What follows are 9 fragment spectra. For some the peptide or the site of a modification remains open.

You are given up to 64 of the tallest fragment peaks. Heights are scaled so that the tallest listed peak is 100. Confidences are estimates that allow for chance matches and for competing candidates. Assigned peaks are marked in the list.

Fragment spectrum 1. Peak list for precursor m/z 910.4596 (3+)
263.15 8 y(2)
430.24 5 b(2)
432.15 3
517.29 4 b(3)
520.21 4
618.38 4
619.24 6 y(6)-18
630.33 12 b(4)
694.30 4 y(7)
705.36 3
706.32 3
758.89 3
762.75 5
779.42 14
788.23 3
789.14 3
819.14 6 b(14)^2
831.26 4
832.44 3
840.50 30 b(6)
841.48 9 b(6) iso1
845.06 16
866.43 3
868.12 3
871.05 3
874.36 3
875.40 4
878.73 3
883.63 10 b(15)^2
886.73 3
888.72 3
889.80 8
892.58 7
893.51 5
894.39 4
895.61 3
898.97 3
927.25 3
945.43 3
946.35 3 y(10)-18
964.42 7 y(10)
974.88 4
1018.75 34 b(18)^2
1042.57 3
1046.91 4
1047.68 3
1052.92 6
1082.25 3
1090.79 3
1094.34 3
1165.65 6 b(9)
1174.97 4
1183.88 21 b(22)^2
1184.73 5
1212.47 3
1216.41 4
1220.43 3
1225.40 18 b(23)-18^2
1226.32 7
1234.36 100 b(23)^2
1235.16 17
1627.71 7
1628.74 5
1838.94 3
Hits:
- (tmt)-TVSLPLPDLGADDLEGNVGSDATPF, 90%
Elemental formula: C117[13C]4H190N27[15N]O43 | Error: -2.8 ppm | Protein: tRNA (adenine(58)-N(1))-methyltransferase catalytic subunit TRMT61A (Trmt61a, Q6AY46) | Measured neutral mass: 2728.357 Da

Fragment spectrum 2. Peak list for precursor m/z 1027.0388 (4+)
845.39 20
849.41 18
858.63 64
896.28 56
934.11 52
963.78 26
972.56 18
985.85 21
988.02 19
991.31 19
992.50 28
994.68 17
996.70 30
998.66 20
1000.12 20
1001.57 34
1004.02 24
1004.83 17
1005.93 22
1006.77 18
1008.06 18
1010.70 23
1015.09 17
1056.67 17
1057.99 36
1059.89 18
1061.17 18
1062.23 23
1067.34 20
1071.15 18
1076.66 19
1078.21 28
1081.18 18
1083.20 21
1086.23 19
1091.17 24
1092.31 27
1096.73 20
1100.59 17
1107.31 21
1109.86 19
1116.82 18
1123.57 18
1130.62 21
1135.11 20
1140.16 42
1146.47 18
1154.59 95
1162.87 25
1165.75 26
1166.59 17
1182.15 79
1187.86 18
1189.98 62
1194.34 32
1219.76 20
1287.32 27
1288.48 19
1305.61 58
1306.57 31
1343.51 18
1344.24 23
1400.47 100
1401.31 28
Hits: unidentified
Measured neutral mass: 4104.126 Da

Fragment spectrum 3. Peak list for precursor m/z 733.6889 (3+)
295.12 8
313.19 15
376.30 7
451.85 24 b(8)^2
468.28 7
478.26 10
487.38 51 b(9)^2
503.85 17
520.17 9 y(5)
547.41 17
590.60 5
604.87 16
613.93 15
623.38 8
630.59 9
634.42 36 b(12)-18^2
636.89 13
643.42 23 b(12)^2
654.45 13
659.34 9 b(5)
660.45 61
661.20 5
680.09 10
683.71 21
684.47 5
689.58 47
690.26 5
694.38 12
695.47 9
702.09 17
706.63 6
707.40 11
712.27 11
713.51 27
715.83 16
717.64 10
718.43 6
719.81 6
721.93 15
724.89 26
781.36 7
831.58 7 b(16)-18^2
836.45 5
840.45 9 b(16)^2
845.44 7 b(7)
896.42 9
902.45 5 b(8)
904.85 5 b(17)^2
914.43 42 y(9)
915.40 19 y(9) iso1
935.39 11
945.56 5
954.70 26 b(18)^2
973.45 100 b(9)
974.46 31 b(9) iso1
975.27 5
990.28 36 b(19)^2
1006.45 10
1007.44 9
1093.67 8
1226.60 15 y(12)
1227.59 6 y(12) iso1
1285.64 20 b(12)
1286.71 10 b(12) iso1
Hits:
- (tmt)-AETGAGEGAPSQPPTVEVASD, 90%
Elemental formula: C89[13C]4H148N23[15N]O37 | Error: -4.2 ppm | Protein: Synaptic vesicle membrane protein VAT-1 homolog (Vat1, Q3MIE4) | Measured neutral mass: 2198.045 Da

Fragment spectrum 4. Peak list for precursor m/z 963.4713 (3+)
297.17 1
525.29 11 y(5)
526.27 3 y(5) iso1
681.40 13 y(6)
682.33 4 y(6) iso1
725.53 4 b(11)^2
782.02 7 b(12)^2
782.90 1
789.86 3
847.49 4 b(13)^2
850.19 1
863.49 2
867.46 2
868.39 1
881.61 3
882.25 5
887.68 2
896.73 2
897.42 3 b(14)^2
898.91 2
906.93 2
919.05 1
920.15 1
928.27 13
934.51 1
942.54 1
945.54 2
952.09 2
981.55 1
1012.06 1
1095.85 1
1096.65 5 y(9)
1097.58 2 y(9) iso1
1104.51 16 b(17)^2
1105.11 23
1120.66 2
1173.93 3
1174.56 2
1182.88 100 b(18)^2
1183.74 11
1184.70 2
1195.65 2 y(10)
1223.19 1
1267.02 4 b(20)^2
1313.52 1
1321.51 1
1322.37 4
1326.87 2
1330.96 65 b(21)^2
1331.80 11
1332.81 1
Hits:
- (tmt)-LNFNSEGEAEELMVDNWRPAQPL, 99%
Elemental formula: C124[13C]4H195N32[15N]O41S | Error: -3.2 ppm | Protein: Carbonic anhydrase 2 (Ca2, P27139) | Measured neutral mass: 2887.392 Da

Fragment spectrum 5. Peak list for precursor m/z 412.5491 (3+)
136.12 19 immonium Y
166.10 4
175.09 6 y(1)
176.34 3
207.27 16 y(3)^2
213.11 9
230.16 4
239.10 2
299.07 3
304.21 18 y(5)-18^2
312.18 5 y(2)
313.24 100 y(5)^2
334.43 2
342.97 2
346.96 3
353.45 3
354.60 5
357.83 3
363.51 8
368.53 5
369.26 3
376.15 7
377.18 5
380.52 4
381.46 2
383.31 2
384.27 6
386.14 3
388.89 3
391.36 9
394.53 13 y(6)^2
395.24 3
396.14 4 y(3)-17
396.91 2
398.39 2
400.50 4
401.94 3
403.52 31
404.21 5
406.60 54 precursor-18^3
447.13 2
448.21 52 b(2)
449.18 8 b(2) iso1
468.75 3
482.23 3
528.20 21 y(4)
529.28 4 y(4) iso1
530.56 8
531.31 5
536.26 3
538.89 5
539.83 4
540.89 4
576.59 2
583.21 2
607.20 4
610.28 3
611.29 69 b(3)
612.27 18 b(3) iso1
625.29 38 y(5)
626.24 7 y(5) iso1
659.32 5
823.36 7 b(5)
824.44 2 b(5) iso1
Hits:
- (tmt)-FAYPDTHR, 99%
Elemental formula: C54[13C]4H83N14[15N]O15 | Error: -3.5 ppm | Measured neutral mass: 1234.625 Da

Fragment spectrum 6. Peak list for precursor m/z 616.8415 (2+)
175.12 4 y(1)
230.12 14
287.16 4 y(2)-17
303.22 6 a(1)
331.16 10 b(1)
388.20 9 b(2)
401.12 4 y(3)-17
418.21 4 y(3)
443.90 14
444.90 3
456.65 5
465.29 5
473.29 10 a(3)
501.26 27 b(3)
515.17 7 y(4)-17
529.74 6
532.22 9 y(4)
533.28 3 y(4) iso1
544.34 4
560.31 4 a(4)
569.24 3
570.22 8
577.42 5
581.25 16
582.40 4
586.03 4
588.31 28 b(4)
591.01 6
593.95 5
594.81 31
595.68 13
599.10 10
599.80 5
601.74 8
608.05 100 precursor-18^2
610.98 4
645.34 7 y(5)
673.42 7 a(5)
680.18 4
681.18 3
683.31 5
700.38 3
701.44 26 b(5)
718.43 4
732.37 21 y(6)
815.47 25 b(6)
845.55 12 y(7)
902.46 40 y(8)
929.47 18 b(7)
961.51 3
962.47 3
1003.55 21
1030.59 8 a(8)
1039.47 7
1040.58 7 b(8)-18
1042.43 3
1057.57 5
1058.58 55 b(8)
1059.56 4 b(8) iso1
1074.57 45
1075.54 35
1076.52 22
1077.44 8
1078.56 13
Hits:
- (tmt)-TGLSLNNER, 99%
Elemental formula: C48[13C]4H90N15[15N]O18 | Error: -3.2 ppm | Protein: Microsomal triglyceride transfer protein large subunit (Mttp, D4A1W8) | Measured neutral mass: 1231.668 Da

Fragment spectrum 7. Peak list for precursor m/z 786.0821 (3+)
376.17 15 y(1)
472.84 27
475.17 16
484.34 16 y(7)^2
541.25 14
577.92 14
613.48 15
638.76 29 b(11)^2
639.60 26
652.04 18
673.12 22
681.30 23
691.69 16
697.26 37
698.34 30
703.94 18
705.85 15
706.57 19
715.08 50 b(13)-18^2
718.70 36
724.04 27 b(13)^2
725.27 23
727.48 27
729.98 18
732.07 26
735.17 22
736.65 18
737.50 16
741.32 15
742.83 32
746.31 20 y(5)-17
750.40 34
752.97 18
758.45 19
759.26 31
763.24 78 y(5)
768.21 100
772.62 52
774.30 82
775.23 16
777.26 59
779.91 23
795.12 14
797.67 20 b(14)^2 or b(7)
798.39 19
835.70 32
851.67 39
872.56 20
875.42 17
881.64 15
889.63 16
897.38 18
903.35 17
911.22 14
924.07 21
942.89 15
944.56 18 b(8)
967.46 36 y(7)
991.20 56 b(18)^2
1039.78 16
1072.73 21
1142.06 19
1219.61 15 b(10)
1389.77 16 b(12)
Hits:
- (tmt)-IVAVGAGFC(cam)DGLGFGDNTK(tmt), 99%
Elemental formula: C99[13C]8H168N24[15N]2O31S | Error: -2.3 ppm | Protein: Glycerol-3-phosphate dehydrogenase [NAD(+)], cytoplasmic (Gpd1, O35077) | Measured neutral mass: 2355.224 Da

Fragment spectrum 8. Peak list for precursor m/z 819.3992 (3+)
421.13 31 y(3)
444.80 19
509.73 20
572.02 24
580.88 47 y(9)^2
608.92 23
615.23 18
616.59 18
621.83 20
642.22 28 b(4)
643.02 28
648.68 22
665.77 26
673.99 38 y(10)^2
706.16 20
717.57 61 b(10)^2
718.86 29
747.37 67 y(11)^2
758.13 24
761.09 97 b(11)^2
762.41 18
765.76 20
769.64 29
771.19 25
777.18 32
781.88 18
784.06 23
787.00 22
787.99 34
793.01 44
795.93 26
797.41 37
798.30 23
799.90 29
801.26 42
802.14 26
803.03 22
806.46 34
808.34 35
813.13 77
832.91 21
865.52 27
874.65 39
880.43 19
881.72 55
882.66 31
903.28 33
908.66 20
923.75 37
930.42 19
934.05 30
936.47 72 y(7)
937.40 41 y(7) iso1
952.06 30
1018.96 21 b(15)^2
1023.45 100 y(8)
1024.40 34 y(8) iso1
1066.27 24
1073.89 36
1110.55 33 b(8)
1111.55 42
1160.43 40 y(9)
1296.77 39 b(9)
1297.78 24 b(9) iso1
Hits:
- (tmt)-AELVYTGFWHSPEC(cam)EFVR, 80%
Measured neutral mass: 2455.176 Da

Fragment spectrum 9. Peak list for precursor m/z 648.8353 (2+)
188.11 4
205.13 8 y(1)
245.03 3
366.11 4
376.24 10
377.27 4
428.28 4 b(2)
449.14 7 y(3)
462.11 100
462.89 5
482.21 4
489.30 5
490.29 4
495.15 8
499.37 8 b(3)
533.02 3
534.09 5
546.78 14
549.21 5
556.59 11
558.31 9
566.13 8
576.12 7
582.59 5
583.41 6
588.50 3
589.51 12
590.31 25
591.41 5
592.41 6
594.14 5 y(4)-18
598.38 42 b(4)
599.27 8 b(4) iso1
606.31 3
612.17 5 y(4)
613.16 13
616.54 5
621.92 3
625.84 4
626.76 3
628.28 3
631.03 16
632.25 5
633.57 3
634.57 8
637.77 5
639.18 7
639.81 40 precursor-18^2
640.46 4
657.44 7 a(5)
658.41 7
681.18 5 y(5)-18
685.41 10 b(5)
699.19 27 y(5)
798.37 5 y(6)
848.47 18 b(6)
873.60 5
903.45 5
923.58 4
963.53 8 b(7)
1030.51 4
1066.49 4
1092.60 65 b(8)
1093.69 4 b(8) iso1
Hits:
- (tmt)-VVAVSYDEW, 99%
Elemental formula: C58[13C]4H90N11[15N]O18 | Error: -3.1 ppm | Protein: Glycogen debranching enzyme (Agl, A6HVA9) | Measured neutral mass: 1295.656 Da

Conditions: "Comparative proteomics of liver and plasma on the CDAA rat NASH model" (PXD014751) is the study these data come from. The sample was taken from Rattus norvegicus. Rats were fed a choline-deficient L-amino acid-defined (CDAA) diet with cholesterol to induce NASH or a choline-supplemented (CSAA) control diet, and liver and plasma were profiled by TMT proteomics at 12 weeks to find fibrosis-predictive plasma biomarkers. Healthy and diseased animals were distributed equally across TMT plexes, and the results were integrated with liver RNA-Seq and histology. Sample details: strain: Han Wistar (RjHan:WI); time: 12 weeks on diet; diet: CDAA and CSAA animals mixed in one TMT plex. The digestion used trypsin. Fragmentation was carried out by CID, with Orbitrap Fusion Lumos as the instrument. The fragment scans are low resolution (about ±0.5 m/z).